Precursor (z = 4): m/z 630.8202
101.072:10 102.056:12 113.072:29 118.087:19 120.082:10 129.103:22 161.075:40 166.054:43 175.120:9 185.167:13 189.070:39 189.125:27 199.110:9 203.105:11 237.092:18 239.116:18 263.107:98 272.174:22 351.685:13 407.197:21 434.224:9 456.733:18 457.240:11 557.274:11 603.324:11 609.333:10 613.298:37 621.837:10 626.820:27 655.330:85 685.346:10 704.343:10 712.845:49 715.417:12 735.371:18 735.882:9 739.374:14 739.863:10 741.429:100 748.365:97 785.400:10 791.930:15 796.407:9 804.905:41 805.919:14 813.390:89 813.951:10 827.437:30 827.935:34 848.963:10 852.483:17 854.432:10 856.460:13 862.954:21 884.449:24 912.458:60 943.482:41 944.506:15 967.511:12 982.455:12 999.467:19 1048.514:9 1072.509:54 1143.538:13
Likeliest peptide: GDRVEAGQVIADGPSTDHGELALGR (0.90)
Calculated monoisotopic mass: 2519.2364 Da; Share of listed intensity explained: 38%; Source protein: DNA-directed RNA polymerase subunit beta (rpoB, A0A1M6LZP6); Order not shown by the fragments: G1-E5, A6-Q8, P14-T16, G19-G24
Peaks accounted for:
101.072	imm. Q
102.056	imm. E
175.120	y1
407.197	b8(2+)
456.733	b9(2+)
557.274	b5
626.820	y12(2+)
655.330	y13(2+)
704.343	y14-NH3(2+)
712.845	y14(2+)
715.417	y7
739.863	y15-NH3(2+)
748.365	y15(2+)
785.400	a8
796.407	y16-NH3(2+)
804.905	y16(2+)
813.390	b8
852.483	y8
854.432	y17(2+)
912.458	b9
967.511	y9

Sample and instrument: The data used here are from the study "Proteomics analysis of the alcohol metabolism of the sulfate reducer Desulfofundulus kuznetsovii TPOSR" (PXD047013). Taxon: Desulfofundulus sp. TPOSR. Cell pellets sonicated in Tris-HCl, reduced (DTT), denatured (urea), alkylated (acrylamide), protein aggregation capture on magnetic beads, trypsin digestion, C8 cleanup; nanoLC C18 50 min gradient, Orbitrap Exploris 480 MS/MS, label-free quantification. Sample conditions: strain: TPOSR (DSM 110707); genome: GCF_011393055.1; material: cells; time: mid-exponential phase. Digestion protease: trypsin. Acquisition details: instrument Orbitrap Exploris 480, fragmentation HCD.